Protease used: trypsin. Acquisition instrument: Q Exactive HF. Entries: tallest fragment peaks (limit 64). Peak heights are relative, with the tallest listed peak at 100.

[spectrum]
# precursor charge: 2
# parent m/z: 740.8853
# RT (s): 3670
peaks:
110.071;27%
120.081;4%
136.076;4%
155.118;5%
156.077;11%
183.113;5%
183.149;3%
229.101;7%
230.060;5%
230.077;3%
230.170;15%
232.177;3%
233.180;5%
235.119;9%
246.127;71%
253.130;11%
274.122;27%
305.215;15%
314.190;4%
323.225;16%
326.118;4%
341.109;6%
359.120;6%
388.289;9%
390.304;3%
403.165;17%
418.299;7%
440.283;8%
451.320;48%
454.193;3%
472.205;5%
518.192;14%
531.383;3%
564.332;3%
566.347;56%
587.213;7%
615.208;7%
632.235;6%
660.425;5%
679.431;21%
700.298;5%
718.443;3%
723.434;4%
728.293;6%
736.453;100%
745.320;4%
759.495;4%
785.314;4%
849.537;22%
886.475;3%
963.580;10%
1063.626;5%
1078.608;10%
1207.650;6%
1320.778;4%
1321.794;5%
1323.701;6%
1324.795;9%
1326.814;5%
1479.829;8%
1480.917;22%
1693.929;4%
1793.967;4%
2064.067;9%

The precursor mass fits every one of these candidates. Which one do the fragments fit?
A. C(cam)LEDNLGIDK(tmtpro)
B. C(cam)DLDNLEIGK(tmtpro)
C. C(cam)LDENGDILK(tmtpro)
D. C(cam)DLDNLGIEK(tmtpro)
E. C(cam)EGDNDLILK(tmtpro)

Choose A, C(cam)LEDNLGIDK(tmtpro). b and y ions that find a matching peak: 13 for A, 1 for B, 7 for C, 1 for D and 1 for E.

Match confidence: secure, 99%
Labelled peaks:
m/z 451.320: y1
m/z 566.347: y2
m/z 679.431: y3
m/z 736.453: y4
m/z 849.537: y5
m/z 963.580: y6
m/z 1078.608: y7
m/z 1207.650: y8
m/z 274.122: b2
m/z 403.165: b3
m/z 518.192: b4
m/z 632.235: b5
m/z 745.320: b6
m/z 718.443: y4-H2O
m/z 615.208: b5-NH3
m/z 728.293: b6-NH3
m/z 785.314: b7-NH3
m/z 246.127: a2
m/z 230.077: int. DN
m/z 341.109: int. EDN-H2O
m/z 359.120: int. EDN
m/z 472.205: int. LEDN
m/z 305.215: cleaved tag